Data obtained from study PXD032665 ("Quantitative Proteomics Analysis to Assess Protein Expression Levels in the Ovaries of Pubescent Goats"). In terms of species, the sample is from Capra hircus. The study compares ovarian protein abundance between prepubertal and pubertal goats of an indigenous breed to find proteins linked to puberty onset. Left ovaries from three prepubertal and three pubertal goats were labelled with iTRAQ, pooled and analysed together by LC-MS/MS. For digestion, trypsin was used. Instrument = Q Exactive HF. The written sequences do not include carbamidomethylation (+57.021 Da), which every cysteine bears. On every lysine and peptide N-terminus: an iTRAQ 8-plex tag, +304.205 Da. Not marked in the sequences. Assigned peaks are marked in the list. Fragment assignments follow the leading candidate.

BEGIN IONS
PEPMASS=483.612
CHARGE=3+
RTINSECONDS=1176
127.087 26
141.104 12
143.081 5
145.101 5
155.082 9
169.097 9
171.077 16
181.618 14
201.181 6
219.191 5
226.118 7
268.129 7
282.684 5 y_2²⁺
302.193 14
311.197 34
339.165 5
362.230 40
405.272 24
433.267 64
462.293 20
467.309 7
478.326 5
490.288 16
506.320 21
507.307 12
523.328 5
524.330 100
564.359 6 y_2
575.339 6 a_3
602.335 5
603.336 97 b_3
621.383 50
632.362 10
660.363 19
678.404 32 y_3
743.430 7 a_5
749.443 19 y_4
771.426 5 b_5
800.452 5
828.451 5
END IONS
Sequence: NPSPANP[+15.9949]K, possible; alternatively GAAAGGRGGTRGR picked at isotope +1, unlikely
Neutral mass: 1447.814 Da